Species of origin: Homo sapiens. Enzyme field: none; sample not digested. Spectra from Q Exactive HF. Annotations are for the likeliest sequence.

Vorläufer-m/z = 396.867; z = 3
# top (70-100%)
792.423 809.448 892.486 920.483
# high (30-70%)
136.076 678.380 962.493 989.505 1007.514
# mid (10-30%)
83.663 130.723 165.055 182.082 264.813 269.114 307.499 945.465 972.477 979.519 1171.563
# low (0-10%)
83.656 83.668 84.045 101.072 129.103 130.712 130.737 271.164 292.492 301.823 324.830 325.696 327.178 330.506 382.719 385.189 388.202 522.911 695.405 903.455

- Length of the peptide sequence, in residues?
  The peptide is 9 residues long.

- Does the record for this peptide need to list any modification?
  The answer is no.

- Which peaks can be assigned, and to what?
  y1 = 182.082 | y2 = 269.114 | b4^2 = 271.164 | b5 = 678.380 | b6 = 792.423 | b7 = 920.483 | b8 = 1007.514 | b6-17^2 = 388.202 | b7-17 = 903.455 | b8-18 = 989.505 | a7 = 892.486 | a8 = 979.519 | immonium E-18 = 84.045 | immonium Q = 101.072 | immonium Y = 136.076

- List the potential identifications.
  RRVEHNQSY (confidence 99%)

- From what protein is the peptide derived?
  Lamina-associated polypeptide 2, isoforms beta/gamma (TMPO, P42167), residues 215 to 223.

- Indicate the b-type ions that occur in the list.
  b4, b5, b6, b7 and b8.

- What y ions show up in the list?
  y1 and y2.

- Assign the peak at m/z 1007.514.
  The ion observed at m/z 1007.514 is b8. It represents the first 8 residues (RRVEHNQS), charge 1+.